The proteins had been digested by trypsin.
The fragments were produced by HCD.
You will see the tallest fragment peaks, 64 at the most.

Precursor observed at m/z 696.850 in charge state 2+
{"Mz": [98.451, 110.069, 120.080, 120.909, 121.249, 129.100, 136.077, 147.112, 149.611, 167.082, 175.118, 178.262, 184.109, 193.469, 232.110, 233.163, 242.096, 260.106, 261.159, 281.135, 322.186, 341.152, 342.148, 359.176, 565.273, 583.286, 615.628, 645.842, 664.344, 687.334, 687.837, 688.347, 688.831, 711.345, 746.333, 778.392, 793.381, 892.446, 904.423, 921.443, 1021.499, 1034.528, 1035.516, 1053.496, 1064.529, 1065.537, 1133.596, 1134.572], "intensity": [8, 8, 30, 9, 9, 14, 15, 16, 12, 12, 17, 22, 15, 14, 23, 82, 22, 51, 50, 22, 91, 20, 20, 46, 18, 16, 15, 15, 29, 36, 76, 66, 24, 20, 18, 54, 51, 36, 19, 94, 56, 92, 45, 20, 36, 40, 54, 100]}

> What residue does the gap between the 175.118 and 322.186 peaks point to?
The match is phenylalanine (F): gap 147.068, residue mass 147.068.

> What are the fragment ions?
imm F = 120.080; y1 = 175.118; a2 = 232.110; b2-H2O = 242.096; b2 = 260.106; y2 = 322.186; b3-NH3 = 342.148; b3 = 359.176; y4 = 565.273; b5-NH3 = 583.286; y5 = 664.344; p-H2O^2 = 687.837; p-NH3^2 = 688.347; b6-H2O = 711.345; y6 = 793.381; y7-NH3 = 904.423; y7 = 921.443; y8 = 1034.528; b9-H2O = 1053.496; y9 = 1133.596

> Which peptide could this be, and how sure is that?
QMVIQEVQDFR
ID confidence: firm, 99%
Next best: none

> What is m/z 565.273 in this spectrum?
m/z 565.273 is due to y4, that is, the last 4 residues (QDFR), charge 1+.

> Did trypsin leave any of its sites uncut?
Missed cleavages: none.

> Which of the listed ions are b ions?
b2 and b3.